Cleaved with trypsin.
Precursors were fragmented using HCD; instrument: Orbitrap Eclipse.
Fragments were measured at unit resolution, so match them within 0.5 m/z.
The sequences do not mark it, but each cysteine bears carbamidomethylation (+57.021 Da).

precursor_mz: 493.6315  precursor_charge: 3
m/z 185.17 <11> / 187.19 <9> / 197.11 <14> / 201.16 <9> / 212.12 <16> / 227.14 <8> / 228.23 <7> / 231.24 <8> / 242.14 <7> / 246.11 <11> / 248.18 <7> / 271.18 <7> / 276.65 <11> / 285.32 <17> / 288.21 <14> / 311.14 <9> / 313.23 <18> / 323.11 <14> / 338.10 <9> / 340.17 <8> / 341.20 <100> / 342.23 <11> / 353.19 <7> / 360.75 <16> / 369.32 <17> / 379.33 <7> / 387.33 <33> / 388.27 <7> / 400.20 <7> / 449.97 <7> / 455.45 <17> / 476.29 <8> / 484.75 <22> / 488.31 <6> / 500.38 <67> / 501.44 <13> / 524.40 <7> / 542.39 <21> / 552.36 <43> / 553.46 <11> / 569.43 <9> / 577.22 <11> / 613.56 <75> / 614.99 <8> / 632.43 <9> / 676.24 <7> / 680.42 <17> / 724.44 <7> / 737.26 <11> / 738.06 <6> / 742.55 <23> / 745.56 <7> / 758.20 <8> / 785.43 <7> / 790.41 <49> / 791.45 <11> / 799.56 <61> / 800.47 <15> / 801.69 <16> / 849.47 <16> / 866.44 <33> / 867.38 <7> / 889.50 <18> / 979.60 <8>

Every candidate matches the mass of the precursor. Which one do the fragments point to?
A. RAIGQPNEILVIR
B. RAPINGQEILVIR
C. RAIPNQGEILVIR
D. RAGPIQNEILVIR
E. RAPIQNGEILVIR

C, namely RAIPNQGEILVIR.

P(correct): 0.99
Marked peaks:
| m/z | ion |
|---|---|
| 228.23 | b2 |
| 271.18 | y2-NH3 |
| 276.65 | b5^2 |
| 288.21 | y2 |
| 313.23 | a3 |
| 369.32 | b7^2 or y3-H2O |
| 387.33 | y3 |
| 388.27 | y3+i |
| 400.20 | y7^2 |
| 455.45 | y8-H2O^2 |
| 500.38 | y4 |
| 501.44 | y4+i |
| 524.40 | a5 |
| 552.36 | b5 |
| 553.46 | b5+i |
| 613.56 | y5 |
| 680.42 | b6 |
| 742.55 | y6 |
| 799.56 | y7 |
| 800.47 | y7+i |
| 849.47 | b8-NH3 |
| 866.44 | b8 |
| 867.38 | b8+i |
| 979.60 | b9 |